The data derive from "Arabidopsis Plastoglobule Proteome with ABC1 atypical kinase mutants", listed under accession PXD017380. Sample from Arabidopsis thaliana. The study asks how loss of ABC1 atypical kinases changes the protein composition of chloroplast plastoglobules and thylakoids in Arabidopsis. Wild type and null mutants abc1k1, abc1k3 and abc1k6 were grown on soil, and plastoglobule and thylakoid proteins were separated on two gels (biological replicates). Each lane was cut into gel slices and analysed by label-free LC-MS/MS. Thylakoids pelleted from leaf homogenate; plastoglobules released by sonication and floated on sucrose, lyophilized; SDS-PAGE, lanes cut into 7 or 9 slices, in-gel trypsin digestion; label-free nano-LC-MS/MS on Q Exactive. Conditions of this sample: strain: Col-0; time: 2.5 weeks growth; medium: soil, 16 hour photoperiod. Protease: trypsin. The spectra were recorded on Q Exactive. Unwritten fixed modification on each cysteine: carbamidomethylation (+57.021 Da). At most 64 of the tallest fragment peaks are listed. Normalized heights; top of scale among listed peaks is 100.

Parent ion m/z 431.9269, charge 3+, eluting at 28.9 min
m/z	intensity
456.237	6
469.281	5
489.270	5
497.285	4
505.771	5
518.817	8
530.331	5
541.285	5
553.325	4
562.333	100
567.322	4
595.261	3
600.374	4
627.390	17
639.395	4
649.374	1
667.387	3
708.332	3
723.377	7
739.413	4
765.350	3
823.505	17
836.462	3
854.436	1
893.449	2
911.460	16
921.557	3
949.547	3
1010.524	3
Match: GLSGRPVPEILR
Confidence in the match: 90%
Monoisotopic mass: 1292.7565 Da | Precursor error: +1.9 ppm | Explained intensity: 64% | Order taken from the database: G1-L2, G4-R5, P6-V7, E9-R12
Fragment annotation:
456.237	6	none
469.281	5	none
489.270	5	none
497.285	4	none
505.771	5	none
518.817	8	y9^2+
530.331	5	y4
541.285	5	none
553.325	4	y10-H2O^2+
562.333	100	y10^2+
567.322	4	none
595.261	3	none
600.374	4	none
627.390	17	y5
639.395	4	a7
649.374	1	b7-H2O
667.387	3	b7
708.332	3	none
723.377	7	none
739.413	4	none
765.350	3	none
823.505	17	y7
836.462	3	none
854.436	1	none
893.449	2	none
911.460	16	none
921.557	3	none
949.547	3	none
1010.524	3	none
Another precursor seems to contribute: IVAVGDLHGDLGK (3+, m/z 431.91): 489.270 (y5), 739.413 (y7), 854.436 (y8), 911.460 (y9), 1010.524 (y10)